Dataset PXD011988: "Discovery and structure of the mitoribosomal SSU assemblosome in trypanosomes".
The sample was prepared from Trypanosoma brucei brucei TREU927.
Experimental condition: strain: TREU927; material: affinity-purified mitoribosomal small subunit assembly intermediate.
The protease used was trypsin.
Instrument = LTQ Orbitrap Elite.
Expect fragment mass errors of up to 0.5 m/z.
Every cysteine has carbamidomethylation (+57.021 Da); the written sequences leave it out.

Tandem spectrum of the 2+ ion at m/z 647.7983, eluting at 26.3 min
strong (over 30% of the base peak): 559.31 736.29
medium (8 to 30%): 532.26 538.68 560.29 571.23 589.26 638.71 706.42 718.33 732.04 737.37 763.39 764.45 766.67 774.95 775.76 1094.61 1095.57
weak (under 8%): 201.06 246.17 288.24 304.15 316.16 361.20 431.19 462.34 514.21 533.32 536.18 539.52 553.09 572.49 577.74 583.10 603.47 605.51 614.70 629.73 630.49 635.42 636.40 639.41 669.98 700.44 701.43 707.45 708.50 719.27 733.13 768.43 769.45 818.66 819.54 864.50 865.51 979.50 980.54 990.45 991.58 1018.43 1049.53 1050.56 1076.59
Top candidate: SLDDTGFPTDAR (confident, 99%)
Molecular formula: C54H83N15O22
Share of listed intensity explained: 72%
From protein: Mitochondrial SSU ribosomal protein (Tb11.02.0130, Q386Q7)
Position in protein: 718-729
Measured neutral mass: 1293.582 Da
Order not fixed by the main ion series: S1-L2, A11-R12
Ion assignments:
- b2, 201.06
- y2, 246.17
- a3, 288.24
- b3, 316.16
- y3, 361.20
- b4, 431.19
- y4, 462.34
- b5-H2O, 514.21
- b5, 532.26
- b5 isotope, 533.32
- y5, 559.31
- y5 isotope, 560.29
- b6-H2O, 571.23
- b6, 589.26
- prec-H2O(2+), 638.71
- y6, 706.42
- y6 isotope, 707.45
- b7-H2O, 718.33
- b7-H2O isotope, 719.27
- b7, 736.29
- b7 isotope, 737.37
- y7, 763.39
- y7 isotope, 764.45
- y8, 864.50
- y8 isotope, 865.51
- y9, 979.50
- y9 isotope, 980.54
- b10, 1049.53
- y10-H2O, 1076.59
- y10, 1094.61
- y10 isotope, 1095.57